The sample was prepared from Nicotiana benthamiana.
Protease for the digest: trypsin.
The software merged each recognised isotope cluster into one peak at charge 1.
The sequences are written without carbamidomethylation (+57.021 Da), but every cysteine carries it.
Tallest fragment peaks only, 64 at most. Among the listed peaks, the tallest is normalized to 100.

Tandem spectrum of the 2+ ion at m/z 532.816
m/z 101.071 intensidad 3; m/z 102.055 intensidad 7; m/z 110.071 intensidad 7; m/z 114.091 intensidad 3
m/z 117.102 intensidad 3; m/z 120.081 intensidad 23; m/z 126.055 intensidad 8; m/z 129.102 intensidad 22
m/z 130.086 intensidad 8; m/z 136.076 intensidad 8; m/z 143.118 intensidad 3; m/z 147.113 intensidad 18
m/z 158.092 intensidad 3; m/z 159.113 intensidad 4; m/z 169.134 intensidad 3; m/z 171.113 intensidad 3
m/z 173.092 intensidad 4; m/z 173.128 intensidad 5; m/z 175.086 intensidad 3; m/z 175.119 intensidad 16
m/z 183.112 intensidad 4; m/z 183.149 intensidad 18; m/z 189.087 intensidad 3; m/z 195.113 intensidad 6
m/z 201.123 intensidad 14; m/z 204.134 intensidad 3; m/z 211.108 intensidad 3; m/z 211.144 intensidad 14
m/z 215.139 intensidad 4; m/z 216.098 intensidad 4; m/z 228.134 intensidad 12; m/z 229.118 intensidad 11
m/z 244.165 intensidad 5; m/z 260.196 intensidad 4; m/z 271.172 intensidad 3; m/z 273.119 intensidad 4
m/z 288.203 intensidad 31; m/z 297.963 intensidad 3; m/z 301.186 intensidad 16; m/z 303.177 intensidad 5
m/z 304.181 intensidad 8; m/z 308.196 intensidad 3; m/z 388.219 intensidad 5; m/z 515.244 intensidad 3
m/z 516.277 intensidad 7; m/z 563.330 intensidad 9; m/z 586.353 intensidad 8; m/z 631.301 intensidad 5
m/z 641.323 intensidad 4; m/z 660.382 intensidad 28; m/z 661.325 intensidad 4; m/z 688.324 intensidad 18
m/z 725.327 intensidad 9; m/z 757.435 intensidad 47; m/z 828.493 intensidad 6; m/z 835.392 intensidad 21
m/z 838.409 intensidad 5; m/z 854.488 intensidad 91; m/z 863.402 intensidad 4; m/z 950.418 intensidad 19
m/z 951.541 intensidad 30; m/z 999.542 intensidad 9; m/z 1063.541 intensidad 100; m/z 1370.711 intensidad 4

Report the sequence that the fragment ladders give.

The precursor ion (m/z 532.816, charge 2+) has a neutral mass of 1063.617 Da.

y-ion ladder, read starting at the C-terminus, from H2O plus a proton (19.018):
y1 175.119: +156.101 = R
y? 563.330: +388.211 = an unresolved gap
y? 660.382: +97.052 = P
y? 757.435: +97.053 = P
y? 854.488: +97.053 = P
y? 951.541: +97.053 = P
From the final y ion to the whole peptide (MH+): 113.08 = L/I

The b ladder begins at 1.007 (a proton) and is read from the N-terminus:
b2 211.144: +210.137 = maybe L/I + P; order not shown
b3 308.196: +97.052 = P

Reading, N- to C-terminus: LPPPP<388.211>R (unresolved stretches are given as masses). L = Leu or Ile.

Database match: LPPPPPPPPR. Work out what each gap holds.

388.211: PPPP, 388.211 by calculation
Its calculated mass is 1063.618 Da, and the precursor gives 1063.617.

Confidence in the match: very strong
What each peak is: 158.092 -> y1-NH3, 175.119 -> y1, 183.149 -> a2, 211.144 -> b2, 308.196 -> b3, 563.330 -> y5, 660.382 -> y6, 757.435 -> y7, 854.488 -> y8, 951.541 -> y9